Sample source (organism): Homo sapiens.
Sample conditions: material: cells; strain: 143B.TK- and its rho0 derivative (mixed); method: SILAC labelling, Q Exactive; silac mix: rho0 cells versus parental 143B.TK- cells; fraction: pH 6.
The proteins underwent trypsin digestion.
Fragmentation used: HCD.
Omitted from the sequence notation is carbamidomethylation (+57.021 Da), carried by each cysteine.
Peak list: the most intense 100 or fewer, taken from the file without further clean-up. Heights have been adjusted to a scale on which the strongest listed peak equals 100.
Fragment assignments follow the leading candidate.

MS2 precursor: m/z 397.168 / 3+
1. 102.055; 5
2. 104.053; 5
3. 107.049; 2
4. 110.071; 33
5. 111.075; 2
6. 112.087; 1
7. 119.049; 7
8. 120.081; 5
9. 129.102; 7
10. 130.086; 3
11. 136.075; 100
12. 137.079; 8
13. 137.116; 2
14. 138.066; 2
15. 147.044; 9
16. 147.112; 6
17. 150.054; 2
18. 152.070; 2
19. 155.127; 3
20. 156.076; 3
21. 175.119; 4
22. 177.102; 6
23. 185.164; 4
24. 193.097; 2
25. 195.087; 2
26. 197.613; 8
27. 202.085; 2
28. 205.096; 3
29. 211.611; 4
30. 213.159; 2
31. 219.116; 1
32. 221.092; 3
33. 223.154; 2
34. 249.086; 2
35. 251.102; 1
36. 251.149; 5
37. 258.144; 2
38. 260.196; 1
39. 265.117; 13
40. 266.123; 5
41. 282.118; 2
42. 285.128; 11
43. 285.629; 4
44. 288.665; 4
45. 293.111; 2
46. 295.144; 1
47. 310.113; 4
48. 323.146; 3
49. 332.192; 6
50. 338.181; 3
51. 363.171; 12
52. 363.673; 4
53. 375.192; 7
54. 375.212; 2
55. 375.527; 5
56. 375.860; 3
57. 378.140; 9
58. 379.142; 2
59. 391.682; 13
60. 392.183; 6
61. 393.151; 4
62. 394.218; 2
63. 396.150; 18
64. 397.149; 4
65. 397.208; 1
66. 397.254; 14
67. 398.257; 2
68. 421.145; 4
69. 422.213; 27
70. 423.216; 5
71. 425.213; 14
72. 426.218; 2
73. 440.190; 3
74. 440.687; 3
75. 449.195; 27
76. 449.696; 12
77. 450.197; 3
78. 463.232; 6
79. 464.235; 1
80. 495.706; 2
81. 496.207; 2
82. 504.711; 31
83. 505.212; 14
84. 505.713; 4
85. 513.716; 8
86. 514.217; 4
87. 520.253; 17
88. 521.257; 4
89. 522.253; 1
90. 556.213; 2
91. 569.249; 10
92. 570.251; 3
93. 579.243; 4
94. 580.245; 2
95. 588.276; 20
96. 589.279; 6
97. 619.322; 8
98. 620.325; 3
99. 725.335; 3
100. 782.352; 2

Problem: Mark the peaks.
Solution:
175.119 → y1
338.181 → y2
425.213 → y3
588.276 → y4
725.335 → y5
363.171 → y5^2+
782.352 → y6
391.682 → y6^2+
449.195 → y7^2+
513.716 → y8^2+
293.111 → b2
440.190 → y7-18^2+
504.711 → y8-18^2+
265.117 → a2
195.087 → int. GH
251.102 → int. YS
310.113 → int. N[+0.9840]GH
102.055 → imm. E
110.071 → imm. H
112.087 → imm. R-17
136.075 → imm. Y
111.075 → imm. H isotope
137.079 → imm. Y isotope
266.123 → a2 isotope
363.673 → y5^2+ isotope
392.183 → y6^2+ isotope
426.218 → y3 isotope
449.696 → y7^2+ isotope
450.197 → y7^2+ 2nd isotope
505.212 → y8-18^2+ isotope
505.713 → y8-18^2+ 2nd isotope
514.217 → y8^2+ isotope
589.279 → y4 isotope

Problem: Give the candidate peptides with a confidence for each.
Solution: YEN[+0.9840]GHYSYR
How sure: 0.99